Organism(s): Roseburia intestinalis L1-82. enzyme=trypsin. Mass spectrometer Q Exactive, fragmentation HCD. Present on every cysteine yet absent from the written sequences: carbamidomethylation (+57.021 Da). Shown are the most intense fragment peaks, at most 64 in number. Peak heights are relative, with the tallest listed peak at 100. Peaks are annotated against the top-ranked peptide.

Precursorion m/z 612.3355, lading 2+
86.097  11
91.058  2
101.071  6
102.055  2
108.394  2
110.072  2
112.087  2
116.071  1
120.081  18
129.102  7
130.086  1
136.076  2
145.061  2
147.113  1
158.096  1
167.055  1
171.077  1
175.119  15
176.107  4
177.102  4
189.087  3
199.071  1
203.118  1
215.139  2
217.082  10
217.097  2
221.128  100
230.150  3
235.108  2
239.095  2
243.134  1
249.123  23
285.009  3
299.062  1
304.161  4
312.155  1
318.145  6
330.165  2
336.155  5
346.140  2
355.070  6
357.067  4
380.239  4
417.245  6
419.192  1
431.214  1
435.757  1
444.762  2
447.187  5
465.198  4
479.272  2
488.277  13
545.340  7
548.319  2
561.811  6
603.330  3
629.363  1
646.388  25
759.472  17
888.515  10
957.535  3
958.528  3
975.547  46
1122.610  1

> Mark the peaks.
mz,ion
175.119,y1
304.161,y2
417.245,y3
545.340,y4
646.388,y5
759.472,y6
380.239,y6(2+)
888.515,y7
444.762,y7(2+)
975.547,y8
488.277,y8(2+)
1122.610,y9
561.811,y9(2+)
249.123,b2
336.155,b3
465.198,b4
629.363,y5-NH3
435.757,y7-H2O(2+)
957.535,y8-H2O
958.528,y8-NH3
479.272,y8-H2O(2+)
318.145,b3-H2O
447.187,b4-H2O
221.128,a2
603.330,p-H2O(2+)
189.087,internal SE-CO
199.071,internal SE-H2O
215.139,internal IT
217.082,internal SE
217.097,internal FS-H2O
230.150,internal TK
235.108,internal FS
243.134,internal EI
312.155,internal SEI-H2O
330.165,internal SEI
431.214,internal SEIT
86.097,imm. L/I
102.055,imm. E
112.087,imm. R-NH3
120.081,imm. F

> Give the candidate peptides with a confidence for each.
TFSEITKLER
P(correct): 99%
Other candidates: none

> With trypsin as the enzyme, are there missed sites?
Uncut after K7; total 1.

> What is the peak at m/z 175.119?
The peak at m/z 175.119 belongs to y1, i.e. the last residue (R), charge 1+.

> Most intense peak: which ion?
m/z 221.128, ion a2, the first 2 residues (TF), charge 1+, minus CO.

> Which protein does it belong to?
Endosialidase (ROSINTL182_06309, C7G8T3), residues 68 to 77; it is shared, with other genes numbering 1.